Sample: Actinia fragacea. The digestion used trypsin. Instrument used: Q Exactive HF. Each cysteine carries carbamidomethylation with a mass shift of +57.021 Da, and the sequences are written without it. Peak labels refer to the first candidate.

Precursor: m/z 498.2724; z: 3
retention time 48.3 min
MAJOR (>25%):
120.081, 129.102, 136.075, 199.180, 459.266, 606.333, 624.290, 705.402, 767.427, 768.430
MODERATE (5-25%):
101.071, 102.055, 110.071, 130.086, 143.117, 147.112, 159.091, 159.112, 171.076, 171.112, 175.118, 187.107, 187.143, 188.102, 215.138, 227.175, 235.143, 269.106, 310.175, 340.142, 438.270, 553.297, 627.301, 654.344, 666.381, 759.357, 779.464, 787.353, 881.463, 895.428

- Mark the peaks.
  imm. Q (101.071); imm. E (102.055); y1-H2O+ (129.102); y1-NH3+ (130.086); imm. Y (136.075); y1+ (147.112); a2+ (188.102); y2+ (310.175); y3+ (438.270); y4+ (553.297); y5+ (666.381); y6+ (779.464)

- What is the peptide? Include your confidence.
  NTLEQQLLDKYK [very strong, 99%]